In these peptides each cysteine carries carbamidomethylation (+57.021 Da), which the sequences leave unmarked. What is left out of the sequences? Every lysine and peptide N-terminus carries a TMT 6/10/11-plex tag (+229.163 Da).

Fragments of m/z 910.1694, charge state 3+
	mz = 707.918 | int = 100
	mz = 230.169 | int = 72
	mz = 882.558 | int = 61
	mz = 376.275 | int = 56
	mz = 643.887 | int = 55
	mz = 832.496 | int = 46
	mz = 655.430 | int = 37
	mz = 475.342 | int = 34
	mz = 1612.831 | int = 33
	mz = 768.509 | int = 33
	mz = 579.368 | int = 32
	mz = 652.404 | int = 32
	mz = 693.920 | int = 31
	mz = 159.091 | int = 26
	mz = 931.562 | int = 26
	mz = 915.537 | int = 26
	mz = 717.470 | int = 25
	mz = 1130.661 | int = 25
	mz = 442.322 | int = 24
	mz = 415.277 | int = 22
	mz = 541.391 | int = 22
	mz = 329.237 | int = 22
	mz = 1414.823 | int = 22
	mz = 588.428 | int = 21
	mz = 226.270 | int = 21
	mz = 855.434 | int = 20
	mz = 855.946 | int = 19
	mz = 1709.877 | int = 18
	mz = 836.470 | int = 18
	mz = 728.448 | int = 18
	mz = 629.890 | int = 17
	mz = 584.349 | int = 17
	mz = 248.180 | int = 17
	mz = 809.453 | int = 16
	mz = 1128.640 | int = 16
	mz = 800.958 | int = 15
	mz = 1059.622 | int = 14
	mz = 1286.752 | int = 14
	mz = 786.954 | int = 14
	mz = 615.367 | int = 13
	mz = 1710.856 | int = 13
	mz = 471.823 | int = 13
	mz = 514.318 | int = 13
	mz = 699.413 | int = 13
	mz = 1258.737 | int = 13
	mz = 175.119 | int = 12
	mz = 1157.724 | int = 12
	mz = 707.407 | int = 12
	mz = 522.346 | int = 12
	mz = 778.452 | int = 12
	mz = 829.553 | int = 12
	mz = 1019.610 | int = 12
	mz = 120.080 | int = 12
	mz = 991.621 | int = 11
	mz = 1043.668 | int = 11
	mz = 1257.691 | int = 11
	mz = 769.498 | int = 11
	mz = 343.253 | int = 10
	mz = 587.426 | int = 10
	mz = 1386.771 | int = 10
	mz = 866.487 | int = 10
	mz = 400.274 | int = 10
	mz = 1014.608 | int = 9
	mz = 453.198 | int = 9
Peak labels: 175.12 = y1 +R, 584.35 = y5, 915.54 = y8 +FLA, 1014.61 = y9 +V, 1128.64 = y10 +N, 1257.69 = y11 +E, 1612.83 = y14 +PEE, 1709.88 = y15 +P, 855.43 = y15^2, 329.24 = b1 +V, 442.32 = b2 +L, 541.39 = b3 +V, 655.43 = b4 +N, 768.51 = b5 +L, 882.56 = b6 +N, 1019.61 = b7 +H, 991.62 = a7, 453.20 = internal-PPEE, 120.08 = imm. F, 230.17 = tag ion
Possible peptides:
* VLVNLNHPPEEENVFLAPQLAR (near certain)
Elemental formula: C121[13C]4H199N32[15N]O35
Monoisotopic mass: 2727.4911 Da
Error: -1.7 ppm
Share of listed intensity explained: 34%
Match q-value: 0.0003
Observed mass: 2727.486 Da
Residues whose order the peaks leave open: P9-E11, F15-A17, P18-A21

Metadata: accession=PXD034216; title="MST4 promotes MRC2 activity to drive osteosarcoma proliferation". Material from Homo sapiens was analysed. Recorded for this sample: strain: SaOS-2; material: osteosarcoma cells; tmt mix: MST4 overexpression and empty vector control, three replicates each. Digestion protease: trypsin. The instrument in this experiment was Orbitrap Fusion; ions were fragmented by HCD.